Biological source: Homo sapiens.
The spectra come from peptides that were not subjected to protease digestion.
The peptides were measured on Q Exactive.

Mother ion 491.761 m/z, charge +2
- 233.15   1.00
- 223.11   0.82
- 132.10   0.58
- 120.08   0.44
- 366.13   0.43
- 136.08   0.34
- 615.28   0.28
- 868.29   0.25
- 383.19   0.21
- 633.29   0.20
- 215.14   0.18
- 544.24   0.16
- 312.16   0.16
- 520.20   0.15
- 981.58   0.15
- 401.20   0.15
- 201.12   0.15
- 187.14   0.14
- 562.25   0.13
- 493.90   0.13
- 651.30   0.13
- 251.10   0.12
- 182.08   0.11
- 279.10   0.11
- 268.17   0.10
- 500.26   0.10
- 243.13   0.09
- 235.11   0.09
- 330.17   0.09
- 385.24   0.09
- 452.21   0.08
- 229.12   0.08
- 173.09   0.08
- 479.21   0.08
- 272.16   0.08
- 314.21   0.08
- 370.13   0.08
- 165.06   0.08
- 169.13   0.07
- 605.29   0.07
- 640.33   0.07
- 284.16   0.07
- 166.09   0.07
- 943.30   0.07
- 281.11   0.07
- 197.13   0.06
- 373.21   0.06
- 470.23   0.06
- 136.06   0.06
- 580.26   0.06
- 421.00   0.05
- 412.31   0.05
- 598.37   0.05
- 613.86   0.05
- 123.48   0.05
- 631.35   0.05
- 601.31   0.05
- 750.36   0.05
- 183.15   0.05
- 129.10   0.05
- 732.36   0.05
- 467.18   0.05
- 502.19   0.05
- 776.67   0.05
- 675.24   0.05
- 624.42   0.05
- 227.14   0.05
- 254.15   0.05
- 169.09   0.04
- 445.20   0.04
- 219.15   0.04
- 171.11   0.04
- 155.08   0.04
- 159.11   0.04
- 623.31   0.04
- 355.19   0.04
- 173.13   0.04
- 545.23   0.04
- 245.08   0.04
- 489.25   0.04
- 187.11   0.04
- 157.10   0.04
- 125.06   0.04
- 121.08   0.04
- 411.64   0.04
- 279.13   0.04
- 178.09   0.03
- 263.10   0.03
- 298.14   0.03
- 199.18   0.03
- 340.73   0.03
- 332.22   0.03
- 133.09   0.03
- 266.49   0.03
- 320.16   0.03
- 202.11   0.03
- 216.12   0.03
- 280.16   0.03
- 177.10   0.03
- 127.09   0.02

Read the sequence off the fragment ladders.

From precursor m/z 491.761 and charge 2+, the neutral mass comes to 981.507 Da.

y ladder, starting at 19.018 for water plus a proton, read from the C-terminus:
y1 132.10: +113.08 = L/I
y2 233.15: +101.05 = T
y3 332.22: +99.07 = V
The gap from the last y ion to the whole peptide (MH+) is 650.29, which corresponds to a gap (residues unknown)

Beginning at a proton (1.007), read the b ions from the N-terminus:
b2 251.10: +250.09 = possibly C + F, or S + Y (order not shown)
b3 366.13: +115.03 = D
b4 479.21: +113.08 = L/I
b5 580.26: +101.05 = T
b6 651.30: +71.04 = A
b7 750.36: +99.06 = V
Taking water and the last b ion from MH+ leaves 214.14 = possibly L/I + T (order not shown)

Putting the steps together: <250.09>DLTAVTL. This is not a full sequence. L stands for leucine or isoleucine, which have the same mass.

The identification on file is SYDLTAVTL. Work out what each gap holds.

250.09 = SY (calculated 250.095)
Whole peptide: calculated 981.502 Da, measured 981.507.

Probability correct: 99%
Fragment assignments:
  132.10 y1
  136.08 immonium Y
  155.08 int(TA-H2O)
  171.11 int(AV)
  173.09 int(TA)
  173.13 int(VT-CO)
  201.12 int(VT)
  215.14 y2-H2O
  223.11 a2
  229.12 int(DL)
  233.15 y2
  251.10 b2
  254.15 int(TAV-H2O)
  272.16 int(TAV)
  279.10 int(YD)
  312.16 int(DLT-H2O)
  314.21 y3-H2O
  330.17 int(DLT)
  332.22 y3
  366.13 b3
  373.21 int(TAVT)
  385.24 y4-H2O
  401.20 int(DLTA)
  479.21 b4
  562.25 b5-H2O
  580.26 b5
  623.31 a6
  633.29 b6-H2O
  651.30 b6
  732.36 b7-H2O
  750.36 b7